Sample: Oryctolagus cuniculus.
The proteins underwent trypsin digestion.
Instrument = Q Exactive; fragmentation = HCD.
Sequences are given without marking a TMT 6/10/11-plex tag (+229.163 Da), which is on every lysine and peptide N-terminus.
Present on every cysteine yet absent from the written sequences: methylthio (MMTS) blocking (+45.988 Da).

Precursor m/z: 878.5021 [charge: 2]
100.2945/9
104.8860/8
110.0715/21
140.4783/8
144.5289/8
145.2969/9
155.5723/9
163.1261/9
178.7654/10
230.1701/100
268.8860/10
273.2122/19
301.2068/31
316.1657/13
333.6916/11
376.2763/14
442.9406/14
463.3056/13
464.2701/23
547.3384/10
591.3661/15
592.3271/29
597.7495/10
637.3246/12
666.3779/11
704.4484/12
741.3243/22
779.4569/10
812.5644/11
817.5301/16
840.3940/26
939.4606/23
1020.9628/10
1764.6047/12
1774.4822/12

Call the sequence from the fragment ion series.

The precursor sits at m/z 878.5021 with charge 2+, so the neutral mass is 1754.990 Da.

The y ions, taken from the C-terminus, build up from water plus a proton (19.018):
y1 376.2763: +357.2585 = K(+229.16)
y2 463.3056: +87.0293 = S
y3 591.3661: +128.0605 = Q
y4 704.4484: +113.0823 = L/I
y5 817.5301: +113.0817 = L/I
The gap from the last y ion to the whole peptide (MH+) is 938.47, which corresponds to an unread stretch

b series, read from the N-terminus, starting from a proton (1.007):
b1 301.2068: +300.1995 = A with the terminal +229.16
b2 464.2701: +163.0633 = Y
b3 592.3271: +128.0570 = Q
b4 741.3243: +148.9972 = C(+45.99)
b5 840.3940: +99.0697 = V
b6 939.4606: +99.0666 = V

Peptide match AYQCVVLLQSK; calc. mass 1754.983 Da. Telling L from I takes more than these masses.

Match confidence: very strong
Peak annotations: intact tag (230.1701), a1 (273.2122), b1 (301.2068), y1 (376.2763), y2 (463.3056), b2 (464.2701), y3 (591.3661), b3 (592.3271), y4 (704.4484), b4 (741.3243), y5 (817.5301), b5 (840.3940), b6 (939.4606)